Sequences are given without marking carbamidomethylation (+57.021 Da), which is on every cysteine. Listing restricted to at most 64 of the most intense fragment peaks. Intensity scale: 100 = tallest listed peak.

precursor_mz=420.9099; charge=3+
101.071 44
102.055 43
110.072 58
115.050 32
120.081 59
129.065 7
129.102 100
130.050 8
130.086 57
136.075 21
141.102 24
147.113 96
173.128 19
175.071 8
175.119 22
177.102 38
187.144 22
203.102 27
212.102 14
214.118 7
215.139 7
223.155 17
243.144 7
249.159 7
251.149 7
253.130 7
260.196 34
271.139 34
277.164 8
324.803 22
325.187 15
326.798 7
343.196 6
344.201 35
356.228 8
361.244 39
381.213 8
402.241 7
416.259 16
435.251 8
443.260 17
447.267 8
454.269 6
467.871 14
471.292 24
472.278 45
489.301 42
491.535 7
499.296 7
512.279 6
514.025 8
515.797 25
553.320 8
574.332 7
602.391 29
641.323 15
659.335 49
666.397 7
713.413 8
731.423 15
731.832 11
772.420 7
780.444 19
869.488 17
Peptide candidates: {"LK[+114.0429]SSELQTIK": "98%"}
PTMs: a diglycine remnant of ubiquitin on K2
Chemical formula: C54H97N15O19
Precursor mass error: -0.5 ppm
Share of listed intensity explained: 50%
Cleavages seen: 8 of 9
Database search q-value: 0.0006
Source protein: RNA-binding protein Raly (Raly, Q64012)
Position in protein: 182-191
Observed mass: 1259.708 Da
Peak labels: y1 = 147.113; y2 = 260.196; y3 = 361.244; y4 = 489.301; y5 = 602.391; y6 = 731.423; b2 = 356.228; b3 = 443.260; b5 = 659.335; b6 = 772.420; y1-H2O = 129.102; y1-NH3 = 130.086; y4-H2O = 471.292; y4-NH3 = 472.278; y6-H2O = 713.413; b4-H2O = 512.279; b5-H2O = 641.323; internal LQT-H2O = 325.187; internal LQT = 343.196; immonium Q = 101.071; immonium E = 102.055

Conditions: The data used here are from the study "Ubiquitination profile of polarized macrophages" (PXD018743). The specimen is from Mus musculus. The digestion used trypsin. Spectra were recorded on Q Exactive using HCD fragmentation.